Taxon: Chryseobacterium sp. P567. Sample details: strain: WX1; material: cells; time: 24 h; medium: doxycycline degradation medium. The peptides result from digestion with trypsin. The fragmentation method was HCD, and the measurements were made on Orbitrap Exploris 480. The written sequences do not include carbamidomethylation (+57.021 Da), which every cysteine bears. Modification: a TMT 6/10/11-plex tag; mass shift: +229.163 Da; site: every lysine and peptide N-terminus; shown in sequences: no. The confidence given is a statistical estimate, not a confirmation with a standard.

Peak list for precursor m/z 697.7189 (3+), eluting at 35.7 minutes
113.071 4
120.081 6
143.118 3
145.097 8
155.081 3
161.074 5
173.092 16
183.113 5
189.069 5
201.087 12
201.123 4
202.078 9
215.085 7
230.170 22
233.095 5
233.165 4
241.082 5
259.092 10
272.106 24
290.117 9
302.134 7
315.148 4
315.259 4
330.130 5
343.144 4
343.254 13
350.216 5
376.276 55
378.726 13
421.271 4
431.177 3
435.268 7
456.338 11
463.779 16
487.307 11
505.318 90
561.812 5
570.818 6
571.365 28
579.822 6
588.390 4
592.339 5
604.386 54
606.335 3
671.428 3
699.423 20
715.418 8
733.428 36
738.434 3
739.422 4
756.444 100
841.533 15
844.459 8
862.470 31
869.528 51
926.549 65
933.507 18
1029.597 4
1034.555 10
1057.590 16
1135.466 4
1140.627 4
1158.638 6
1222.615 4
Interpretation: no reliable match
Measured neutral mass: 2090.135 Da